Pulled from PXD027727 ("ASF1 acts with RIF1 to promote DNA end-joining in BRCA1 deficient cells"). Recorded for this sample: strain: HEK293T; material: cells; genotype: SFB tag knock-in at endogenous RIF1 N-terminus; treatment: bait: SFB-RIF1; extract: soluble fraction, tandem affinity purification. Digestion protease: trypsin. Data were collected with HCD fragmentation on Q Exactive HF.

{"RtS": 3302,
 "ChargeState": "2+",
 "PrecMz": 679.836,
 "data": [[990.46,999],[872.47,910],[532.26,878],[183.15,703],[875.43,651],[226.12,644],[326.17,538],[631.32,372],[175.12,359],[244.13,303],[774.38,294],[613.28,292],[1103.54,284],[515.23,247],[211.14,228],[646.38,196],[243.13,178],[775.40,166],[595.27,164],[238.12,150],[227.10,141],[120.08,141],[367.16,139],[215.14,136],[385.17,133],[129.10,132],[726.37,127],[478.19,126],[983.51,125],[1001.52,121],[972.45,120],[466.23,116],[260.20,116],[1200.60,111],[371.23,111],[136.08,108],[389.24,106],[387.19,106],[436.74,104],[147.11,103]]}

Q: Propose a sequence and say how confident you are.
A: GTPLDTE(+14.02)VPMER (prob. 0.90)

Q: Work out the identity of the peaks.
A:
175.12	y1
532.26	y4
631.32	y5
774.38	y6
875.43	y7
990.46	y8
1103.54	y9
1200.60	y10
515.23	y4-NH3
972.45	y8-H2O
238.12	b3-H2O
466.23	b5-H2O
183.15	internal PL-CO
211.14	internal PL
215.14	internal E(+14.02)V-CO
243.13	internal E(+14.02)V
326.17	internal PLD

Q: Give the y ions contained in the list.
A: y1, y4, y5, y6, y7, y8, y9 and y10.